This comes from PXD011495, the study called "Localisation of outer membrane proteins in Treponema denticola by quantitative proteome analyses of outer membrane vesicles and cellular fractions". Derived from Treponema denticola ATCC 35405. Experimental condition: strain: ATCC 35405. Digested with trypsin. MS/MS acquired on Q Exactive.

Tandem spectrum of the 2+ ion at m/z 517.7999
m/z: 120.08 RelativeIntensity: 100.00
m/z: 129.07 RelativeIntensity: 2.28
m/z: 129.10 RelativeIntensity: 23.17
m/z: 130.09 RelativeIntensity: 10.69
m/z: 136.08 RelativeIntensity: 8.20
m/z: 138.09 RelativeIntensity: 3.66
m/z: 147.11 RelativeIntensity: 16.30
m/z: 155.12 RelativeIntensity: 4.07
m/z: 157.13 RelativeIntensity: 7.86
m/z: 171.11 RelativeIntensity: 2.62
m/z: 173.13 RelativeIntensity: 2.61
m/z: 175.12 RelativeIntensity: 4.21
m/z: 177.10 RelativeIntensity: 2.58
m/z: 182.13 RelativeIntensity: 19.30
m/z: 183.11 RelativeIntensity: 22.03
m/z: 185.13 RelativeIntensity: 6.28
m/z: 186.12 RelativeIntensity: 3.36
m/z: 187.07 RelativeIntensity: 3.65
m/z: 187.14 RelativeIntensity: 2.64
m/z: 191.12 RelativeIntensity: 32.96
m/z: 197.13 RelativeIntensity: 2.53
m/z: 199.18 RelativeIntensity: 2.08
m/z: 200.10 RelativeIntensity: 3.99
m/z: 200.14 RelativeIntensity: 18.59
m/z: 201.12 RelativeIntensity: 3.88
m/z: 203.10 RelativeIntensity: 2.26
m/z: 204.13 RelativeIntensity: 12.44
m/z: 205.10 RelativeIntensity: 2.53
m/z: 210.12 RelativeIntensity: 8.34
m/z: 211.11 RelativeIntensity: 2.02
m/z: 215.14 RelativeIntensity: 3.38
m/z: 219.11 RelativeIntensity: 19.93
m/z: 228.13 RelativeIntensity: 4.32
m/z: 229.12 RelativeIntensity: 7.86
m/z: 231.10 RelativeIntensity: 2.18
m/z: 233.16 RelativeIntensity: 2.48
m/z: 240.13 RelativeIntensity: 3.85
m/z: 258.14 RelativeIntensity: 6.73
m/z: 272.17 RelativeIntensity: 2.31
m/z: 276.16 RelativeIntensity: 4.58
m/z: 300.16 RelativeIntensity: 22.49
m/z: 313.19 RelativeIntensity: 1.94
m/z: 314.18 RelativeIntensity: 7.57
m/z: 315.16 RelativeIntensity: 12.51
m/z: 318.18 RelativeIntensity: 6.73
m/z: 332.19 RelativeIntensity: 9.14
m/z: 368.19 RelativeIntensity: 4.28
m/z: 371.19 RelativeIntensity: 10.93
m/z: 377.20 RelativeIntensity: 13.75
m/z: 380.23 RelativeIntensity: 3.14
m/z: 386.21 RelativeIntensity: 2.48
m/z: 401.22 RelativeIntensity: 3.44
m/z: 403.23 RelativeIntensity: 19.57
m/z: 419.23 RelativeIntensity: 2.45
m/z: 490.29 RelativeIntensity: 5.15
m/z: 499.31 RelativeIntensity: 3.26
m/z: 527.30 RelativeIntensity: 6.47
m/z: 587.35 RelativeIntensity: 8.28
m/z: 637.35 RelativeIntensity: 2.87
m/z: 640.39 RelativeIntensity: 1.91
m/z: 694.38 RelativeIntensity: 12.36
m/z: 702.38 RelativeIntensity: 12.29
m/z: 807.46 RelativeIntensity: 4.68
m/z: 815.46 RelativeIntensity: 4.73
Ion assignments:
147.11: y_1+ +K
276.16: y_2+ +E
377.20: y_3+ +T
490.29: y_4+ +I
637.35: y_5+ +F
694.38: y_6+ +G
807.46: y_7+ +I
228.13: b_2+ +QV
129.10: y_1-H2O+
130.09: y_1-NH3+
258.14: y_2-H2O+
210.12: b_2-H2O+
211.11: b_2-NH3+
380.23: b_4-H2O+
527.30: b_5-H2O+
640.39: b_6-H2O+
200.14: a_2+
318.18: int IGF
419.23: int GFIT
120.08: imm(F)
Top hit: QVIGFITEK
Probability: 99%
Alternatives: none found
Theoretical neutral mass: 1033.5808 Da
Precursor mass error: +4.3 ppm
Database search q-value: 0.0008
Protein's organism: Treponema denticola
Observed mass: 1033.585 Da
Order taken from the database: Q1-V2